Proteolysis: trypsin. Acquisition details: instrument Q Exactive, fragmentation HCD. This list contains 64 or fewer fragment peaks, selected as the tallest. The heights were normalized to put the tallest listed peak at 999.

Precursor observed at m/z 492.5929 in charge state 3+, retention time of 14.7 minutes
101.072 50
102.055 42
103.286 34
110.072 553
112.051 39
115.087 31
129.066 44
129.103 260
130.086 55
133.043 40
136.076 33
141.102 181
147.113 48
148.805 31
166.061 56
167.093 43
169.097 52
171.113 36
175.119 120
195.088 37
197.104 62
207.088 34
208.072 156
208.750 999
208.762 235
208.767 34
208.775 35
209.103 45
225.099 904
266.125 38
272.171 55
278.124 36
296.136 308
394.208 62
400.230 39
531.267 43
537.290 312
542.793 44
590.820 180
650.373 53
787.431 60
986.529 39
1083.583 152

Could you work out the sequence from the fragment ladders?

The precursor is at m/z 492.5929, its charge is 3+, and its neutral mass is 1474.757 Da.

The y series goes from the C-terminus, and its starting value is water plus a proton (19.018):
y1 175.119: +156.101 = R
y2 272.171: +97.052 = P
y3 400.230: +128.059 = Q
y4 537.290: +137.060 = H
y5 650.373: +113.083 = L/I
y6 787.431: +137.058 = H
y8 986.529: +199.098 = a gap that fits A + Q (order open)
y9 1083.583: +97.054 = P
Last y ion to MH+: 392.18 = a gap, not read here

From a start of one proton (1.007), the b ions read from the N-terminal end:
b2 225.099: +224.092 = a gap that fits H + S (order open)
b3 296.136: +71.037 = A

Across the two ladders, b 296.136 to the complement of y 1083.583: 97.05 = P

That gives [gap 224.092]APP[gap 199.098]HLHQPR; these steps do not settle the rest. Any L could be I.

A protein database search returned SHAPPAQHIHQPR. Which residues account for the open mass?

- SH: calculated 224.091, observed 224.092
- AQ: calculated 199.096, observed 199.098
The whole peptide comes to 1474.754 Da, against 1474.757 measured.

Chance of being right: 0.99
Matched peaks:
Imm-Q	101.072
Imm-H	110.072
internal AP-CO	141.102
internal AP	169.097
y1	175.119
a2	197.104
b2-H2O	207.088
internal HA	209.103
b2	225.099
internal QH	266.125
y2	272.171
b3-H2O	278.124
b3	296.136
internal PPAQ	394.208
y3	400.230
internal PPAQH	531.267
y4	537.290
y10^2	590.820
y5	650.373
y6	787.431
y8	986.529
y9	1083.583